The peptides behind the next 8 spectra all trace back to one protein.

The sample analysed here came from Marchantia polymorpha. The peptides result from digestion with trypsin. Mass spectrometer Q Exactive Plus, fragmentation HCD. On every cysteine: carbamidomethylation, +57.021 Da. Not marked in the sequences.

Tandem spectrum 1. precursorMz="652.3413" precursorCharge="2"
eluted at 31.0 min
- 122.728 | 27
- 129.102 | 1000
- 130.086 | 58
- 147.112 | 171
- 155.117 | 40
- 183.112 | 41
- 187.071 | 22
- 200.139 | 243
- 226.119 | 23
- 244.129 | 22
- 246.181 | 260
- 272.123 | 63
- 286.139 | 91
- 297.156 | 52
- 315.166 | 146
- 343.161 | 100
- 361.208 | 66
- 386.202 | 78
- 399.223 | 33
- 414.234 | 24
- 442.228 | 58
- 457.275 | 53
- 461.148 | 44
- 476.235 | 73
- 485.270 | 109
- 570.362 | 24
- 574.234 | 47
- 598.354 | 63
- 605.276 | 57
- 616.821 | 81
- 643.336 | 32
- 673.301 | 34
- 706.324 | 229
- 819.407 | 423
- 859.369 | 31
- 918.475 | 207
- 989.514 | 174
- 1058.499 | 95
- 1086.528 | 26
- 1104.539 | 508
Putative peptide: AKDAVLTEDDVK [99%]
Identified fragments:
mz,ion
129.102,y1-H2O
130.086,y1-NH3
147.112,y1
183.112,b2-NH3
187.071,internal DA
200.139,b2
244.129,internal KD
246.181,y2
286.139,internal DAV
297.156,b3-H2O
315.166,b3
361.208,y3
386.202,b4
399.223,internal DAVL
414.234,internal KDAV
457.275,a5
461.148,internal TEDD
476.235,y4
485.270,b5
570.362,a6
598.354,b6
605.276,y5
616.821,y11++
643.336,parent-H2O++
706.324,y6
819.407,y7
918.475,y8
989.514,y9
1058.499,b10
1086.528,y10-H2O
1104.539,y10

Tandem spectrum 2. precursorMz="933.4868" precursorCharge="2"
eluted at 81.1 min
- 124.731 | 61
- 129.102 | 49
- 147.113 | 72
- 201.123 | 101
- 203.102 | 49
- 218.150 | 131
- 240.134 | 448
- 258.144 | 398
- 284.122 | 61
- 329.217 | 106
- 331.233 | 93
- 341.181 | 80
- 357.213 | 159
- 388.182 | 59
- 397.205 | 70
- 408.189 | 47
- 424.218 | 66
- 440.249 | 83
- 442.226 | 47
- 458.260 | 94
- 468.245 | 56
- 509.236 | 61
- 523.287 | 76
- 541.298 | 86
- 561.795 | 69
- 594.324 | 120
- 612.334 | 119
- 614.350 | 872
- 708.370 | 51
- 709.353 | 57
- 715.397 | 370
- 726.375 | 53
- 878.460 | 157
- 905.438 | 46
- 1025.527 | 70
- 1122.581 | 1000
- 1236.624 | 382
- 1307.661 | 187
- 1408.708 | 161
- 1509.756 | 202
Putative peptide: GSIVTTANPFYTPGEIAK [99%]
Identified fragments:
mz,ion
129.102,y1-H2O
147.113,y1
201.123,y2-NH3
203.102,internal TT
218.150,y2
240.134,b3-H2O
258.144,b3
284.122,internal PGE
329.217,a4
331.233,y3
357.213,b4
388.182,internal TTAN
397.205,internal PGEI
408.189,internal PFY
440.249,b5-H2O
458.260,b5
468.245,internal PGEIA
509.236,internal PFYT
541.298,b6-H2O
561.795,y10++
612.334,b7-H2O
614.350,y6
715.397,y7
726.375,b8-H2O
878.460,y8
1025.527,y9
1122.581,y10
1236.624,y11
1307.661,y12
1408.708,y13
1509.756,y14

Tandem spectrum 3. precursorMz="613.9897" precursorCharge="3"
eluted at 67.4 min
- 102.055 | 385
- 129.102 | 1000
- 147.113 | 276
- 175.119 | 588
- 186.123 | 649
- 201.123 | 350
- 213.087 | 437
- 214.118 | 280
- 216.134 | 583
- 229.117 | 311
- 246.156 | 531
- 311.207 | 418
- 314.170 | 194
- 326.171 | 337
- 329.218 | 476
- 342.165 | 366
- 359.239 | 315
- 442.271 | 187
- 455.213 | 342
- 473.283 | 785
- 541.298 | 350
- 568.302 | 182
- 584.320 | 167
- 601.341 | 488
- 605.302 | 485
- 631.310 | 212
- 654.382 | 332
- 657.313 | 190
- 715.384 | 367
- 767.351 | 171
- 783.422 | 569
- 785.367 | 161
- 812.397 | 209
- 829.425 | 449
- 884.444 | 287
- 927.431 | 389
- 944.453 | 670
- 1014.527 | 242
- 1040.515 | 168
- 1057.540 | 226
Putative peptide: SKLPDIEIDNNQNLAR [99%]
Identified fragments:
mz,ion
102.055,Imm-E
175.119,y1
201.123,internal DI-CO
213.087,internal PD
216.134,b2
229.117,internal DI
246.156,y2
311.207,b3-H2O
326.171,internal LPD
329.218,b3
359.239,y3
455.213,internal PDIE
473.283,y4
541.298,b5
584.320,y5-NH3
601.341,y5
654.382,b6
715.384,y6
783.422,b7
812.397,y7-NH3
829.425,y7
927.431,y8-NH3
944.453,y8
1040.515,y9-NH3
1057.540,y9

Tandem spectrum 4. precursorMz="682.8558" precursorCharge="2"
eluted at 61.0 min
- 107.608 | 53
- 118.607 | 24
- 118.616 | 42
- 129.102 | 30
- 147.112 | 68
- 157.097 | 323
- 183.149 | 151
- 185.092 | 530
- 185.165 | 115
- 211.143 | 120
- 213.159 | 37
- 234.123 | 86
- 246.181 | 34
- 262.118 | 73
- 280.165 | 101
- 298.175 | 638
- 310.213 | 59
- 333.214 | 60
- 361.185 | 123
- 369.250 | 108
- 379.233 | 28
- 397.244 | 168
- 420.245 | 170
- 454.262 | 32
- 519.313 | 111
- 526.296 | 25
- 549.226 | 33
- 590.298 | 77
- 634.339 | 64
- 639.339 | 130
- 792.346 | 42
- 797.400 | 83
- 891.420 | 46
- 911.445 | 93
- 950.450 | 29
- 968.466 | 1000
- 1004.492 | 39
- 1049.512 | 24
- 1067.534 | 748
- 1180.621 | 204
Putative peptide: SPIVGNYDVSSVK [99%]
Identified fragments:
mz,ion
129.102,y1-H2O
147.112,y1
157.097,a2
183.149,internal PI-CO
185.092,b2
185.165,internal IV-CO
211.143,internal PI
213.159,internal IV
246.181,y2
280.165,b3-H2O
298.175,b3
310.213,internal PIV
333.214,y3
369.250,a4
379.233,b4-H2O
397.244,b4
420.245,y4
454.262,b5
519.313,y5
634.339,y6
639.339,y12++
797.400,y7
911.445,y8
950.450,y9-H2O
968.466,y9
1067.534,y10
1180.621,y11

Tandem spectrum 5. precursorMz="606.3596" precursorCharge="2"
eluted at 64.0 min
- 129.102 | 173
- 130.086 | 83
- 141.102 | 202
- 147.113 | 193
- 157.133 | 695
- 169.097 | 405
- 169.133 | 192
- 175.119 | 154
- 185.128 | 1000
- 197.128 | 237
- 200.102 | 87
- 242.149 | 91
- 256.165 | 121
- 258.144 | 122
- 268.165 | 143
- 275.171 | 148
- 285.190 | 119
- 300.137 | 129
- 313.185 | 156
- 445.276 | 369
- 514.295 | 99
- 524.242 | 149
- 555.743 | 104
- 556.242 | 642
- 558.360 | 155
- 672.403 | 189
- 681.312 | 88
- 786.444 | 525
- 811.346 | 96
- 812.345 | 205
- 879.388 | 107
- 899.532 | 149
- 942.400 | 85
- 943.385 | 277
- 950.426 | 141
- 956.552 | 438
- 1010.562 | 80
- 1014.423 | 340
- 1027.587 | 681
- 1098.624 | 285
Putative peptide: IAAGLNNLGIQK [99%]
Identified fragments:
mz,ion
129.102,y1-H2O
130.086,y1-NH3
147.113,y1
157.133,a2
185.128,b2
200.102,internal AAG
242.149,internal IQ
256.165,b3
258.144,y2-NH3
275.171,y2
285.190,a4
313.185,b4
445.276,y4
514.295,y10++
558.360,y5
672.403,y6
786.444,y7
899.532,y8
956.552,y9
1010.562,y10-NH3
1027.587,y10
1098.624,y11

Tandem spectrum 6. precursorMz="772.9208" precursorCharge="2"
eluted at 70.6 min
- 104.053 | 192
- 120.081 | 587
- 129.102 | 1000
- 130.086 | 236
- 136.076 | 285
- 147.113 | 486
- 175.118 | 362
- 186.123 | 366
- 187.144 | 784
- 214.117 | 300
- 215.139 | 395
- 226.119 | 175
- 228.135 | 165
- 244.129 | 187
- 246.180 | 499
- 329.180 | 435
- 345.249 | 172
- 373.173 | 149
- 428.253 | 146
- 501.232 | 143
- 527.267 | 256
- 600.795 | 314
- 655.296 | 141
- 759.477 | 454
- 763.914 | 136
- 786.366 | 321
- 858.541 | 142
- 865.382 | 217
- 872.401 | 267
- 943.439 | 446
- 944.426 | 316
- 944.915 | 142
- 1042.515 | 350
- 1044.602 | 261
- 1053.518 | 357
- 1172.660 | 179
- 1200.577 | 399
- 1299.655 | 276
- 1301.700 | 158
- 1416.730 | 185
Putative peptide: KDEGAGEVPVAFVVK [99%]
Identified fragments:
mz,ion
120.081,Imm-F
129.102,y1-H2O
130.086,y1-NH3
147.113,y1
226.119,b2-H2O
244.129,b2
246.180,y2
345.249,y3
373.173,b3
501.232,b5
527.267,b11++
600.795,b12++
759.477,y7
763.914,parent-H2O++
786.366,b8
858.541,y8
1044.602,y10
1053.518,b11
1172.660,y12
1200.577,b12
1299.655,b13
1301.700,y13
1416.730,y14

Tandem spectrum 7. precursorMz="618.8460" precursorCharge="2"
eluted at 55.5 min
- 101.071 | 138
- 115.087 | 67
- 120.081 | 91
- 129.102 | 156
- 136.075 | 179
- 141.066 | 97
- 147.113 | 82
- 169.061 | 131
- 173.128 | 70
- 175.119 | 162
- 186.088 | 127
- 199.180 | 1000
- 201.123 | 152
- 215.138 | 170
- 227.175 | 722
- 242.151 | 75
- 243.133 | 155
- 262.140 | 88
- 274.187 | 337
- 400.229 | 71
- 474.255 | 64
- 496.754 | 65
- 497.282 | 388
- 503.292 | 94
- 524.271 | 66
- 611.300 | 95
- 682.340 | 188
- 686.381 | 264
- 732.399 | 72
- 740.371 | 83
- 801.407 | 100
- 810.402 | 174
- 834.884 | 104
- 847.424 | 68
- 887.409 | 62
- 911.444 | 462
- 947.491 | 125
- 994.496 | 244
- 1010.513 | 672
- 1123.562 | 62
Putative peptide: LIVTQASYVDK [99%]
Identified fragments:
mz,ion
101.071,Imm-Q
129.102,y1-H2O
136.075,Imm-Y
147.113,y1
173.128,internal VT-CO
199.180,a2
201.123,internal VT
227.175,b2
262.140,y2
496.754,y9-H2O++
524.271,y4
611.300,y5
682.340,y6
810.402,y7
911.444,y8
1010.513,y9

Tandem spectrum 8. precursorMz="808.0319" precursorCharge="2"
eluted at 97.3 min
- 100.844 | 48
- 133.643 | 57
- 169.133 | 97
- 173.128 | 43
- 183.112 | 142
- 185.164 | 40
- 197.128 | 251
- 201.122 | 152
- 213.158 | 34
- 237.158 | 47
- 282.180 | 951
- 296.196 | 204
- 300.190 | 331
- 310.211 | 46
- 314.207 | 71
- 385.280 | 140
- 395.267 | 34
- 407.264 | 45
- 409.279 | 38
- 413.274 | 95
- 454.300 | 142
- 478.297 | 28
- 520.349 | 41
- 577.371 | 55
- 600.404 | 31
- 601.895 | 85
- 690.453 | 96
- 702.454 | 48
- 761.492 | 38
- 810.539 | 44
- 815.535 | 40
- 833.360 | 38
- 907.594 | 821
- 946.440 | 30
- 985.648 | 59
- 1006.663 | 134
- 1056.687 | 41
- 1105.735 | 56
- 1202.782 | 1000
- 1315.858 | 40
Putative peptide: VTVLPVVPPIVLGIAK [99%]
Identified fragments:
mz,ion
169.133,internal PV-CO
173.128,a2
183.112,b2-H2O
185.164,internal VL-CO
197.128,internal PV
201.122,b2
213.158,internal VL
282.180,b3-H2O
296.196,internal PVV
300.190,b3
310.211,internal VLP
314.207,y3-NH3
385.280,a4
395.267,b4-H2O
407.264,internal VPPI
409.279,internal VLPV
413.274,b4
454.300,y9++
520.349,internal PPIVL
577.371,internal PPIVLG
600.404,y6
601.895,y12++
690.453,b7-H2O
810.539,y8
907.594,y9
1006.663,y10
1105.735,y11
1202.782,y12
1315.858,y13

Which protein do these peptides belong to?
4-coumarate--CoA ligase (AXG93_1953s1040, A0A176VST6).

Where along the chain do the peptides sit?
SKLPDIEIDNNQNLAR (31-46), IAAGLNNLGIQK (82-93), GSIVTTANPFYTPGEIAK (118-135), LIVTQASYVDK (144-154), VTVLPVVPPIVLGIAK (288-303), SPIVGNYDVSSVK (304-316), KDEGAGEVPVAFVVK (484-498), AKDAVLTEDDVK (499-510).

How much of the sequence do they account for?
The covered part amounts to 113 of 549 residues (21%).